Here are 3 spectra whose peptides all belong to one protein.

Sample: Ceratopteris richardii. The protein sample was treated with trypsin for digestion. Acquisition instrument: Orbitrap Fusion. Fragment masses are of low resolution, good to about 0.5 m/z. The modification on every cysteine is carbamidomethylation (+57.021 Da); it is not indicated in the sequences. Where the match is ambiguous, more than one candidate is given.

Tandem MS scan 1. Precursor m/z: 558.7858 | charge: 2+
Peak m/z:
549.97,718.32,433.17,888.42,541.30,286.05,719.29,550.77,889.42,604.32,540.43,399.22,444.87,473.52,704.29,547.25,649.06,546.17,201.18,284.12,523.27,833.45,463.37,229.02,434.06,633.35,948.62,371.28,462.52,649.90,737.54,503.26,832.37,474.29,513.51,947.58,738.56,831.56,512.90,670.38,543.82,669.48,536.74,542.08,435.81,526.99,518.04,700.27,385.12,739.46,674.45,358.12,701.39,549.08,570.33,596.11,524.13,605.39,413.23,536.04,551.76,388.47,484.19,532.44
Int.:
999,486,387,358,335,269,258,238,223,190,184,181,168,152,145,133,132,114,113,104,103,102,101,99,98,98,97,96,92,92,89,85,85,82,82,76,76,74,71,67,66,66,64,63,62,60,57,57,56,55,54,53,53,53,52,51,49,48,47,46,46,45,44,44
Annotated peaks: y4 503.26 | y5 604.32 | y6 718.32 | y8 888.42 | y8(2+) 444.87 | b2 229.02 | b3 286.05 | b4 399.22 | y6-H2O 700.27 | a2 201.18 | a4 or y3-NH3 371.28 | precursor-H2O(2+) 549.97 | y5 13C 605.39 | y6 13C 719.29 | y8 13C 889.42
Call: DLGLNTDVNR, probability 99%

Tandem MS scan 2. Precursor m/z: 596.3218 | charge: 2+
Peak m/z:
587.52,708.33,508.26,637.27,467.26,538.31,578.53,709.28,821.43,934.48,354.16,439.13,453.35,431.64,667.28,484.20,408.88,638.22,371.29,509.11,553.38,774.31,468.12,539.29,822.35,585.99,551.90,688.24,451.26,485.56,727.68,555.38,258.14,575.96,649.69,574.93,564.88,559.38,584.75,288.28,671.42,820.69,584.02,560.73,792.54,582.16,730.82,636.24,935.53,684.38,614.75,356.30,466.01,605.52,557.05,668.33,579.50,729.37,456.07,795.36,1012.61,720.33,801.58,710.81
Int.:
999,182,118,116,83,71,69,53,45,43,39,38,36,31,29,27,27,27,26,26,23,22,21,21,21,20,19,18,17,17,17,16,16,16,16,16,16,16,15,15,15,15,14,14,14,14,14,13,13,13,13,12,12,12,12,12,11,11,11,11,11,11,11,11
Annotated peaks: y4 508.26 | y5 637.27 | y6 708.33 | y7 821.43 | y8 934.48 | b3 371.29 | b4 484.20 | b3-NH3 354.16 | b4-NH3 467.26 | b5-NH3 538.31 | b6-NH3 667.28 | precursor-H2O(2+) 587.52 | b4-NH3 13C 468.12 | y4 13C 509.11 | b5-NH3 13C 539.29 | y5 13C 638.22 | b6-NH3 13C 668.33 | y6 13C 709.28 | y7 13C 822.35 | y8 13C 935.53
Call: QELLAEGYLR, probability 99%

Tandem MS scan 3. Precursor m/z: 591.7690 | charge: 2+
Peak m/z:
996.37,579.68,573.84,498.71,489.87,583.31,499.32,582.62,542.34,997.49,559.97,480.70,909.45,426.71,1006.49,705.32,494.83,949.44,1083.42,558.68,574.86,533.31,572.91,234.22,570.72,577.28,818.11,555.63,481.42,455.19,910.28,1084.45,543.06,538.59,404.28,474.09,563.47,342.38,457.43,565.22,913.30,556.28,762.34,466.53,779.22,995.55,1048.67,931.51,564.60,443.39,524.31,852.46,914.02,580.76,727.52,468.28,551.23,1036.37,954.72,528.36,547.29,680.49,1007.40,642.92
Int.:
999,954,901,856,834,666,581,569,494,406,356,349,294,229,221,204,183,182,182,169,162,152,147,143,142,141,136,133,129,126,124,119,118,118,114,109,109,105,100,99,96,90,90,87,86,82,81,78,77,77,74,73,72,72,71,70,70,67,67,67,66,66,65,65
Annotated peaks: y2 234.22 | y4 404.28 | y5 533.31 | y7 705.32 | y8 852.46 | y8(2+) 426.71 | y9 909.45 | y9(2+) 455.19 | y10 996.37 | y10(2+) 498.71 | y11 1083.42 | y11(2+) 542.34 | b8 779.22 | b10 949.44 | b11 1036.37 | b10-H2O 931.51 | a6 565.22 | precursor-H2O(2+) 582.62 | y9 13C 910.28 | y10 13C 997.49 | y11 13C 1084.45
Call: VSSGM(ox)DGEGLSK, probability 99%

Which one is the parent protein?
Chalcone synthase (KP509_37G035600, A0A8T2Q6T4).

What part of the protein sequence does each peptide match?
VSSGMDGEGLSK (24-35), QELLAEGYLR (57-66), DLGLNTDVNR (170-179).

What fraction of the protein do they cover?
7% of the sequence (32 out of 429 residues).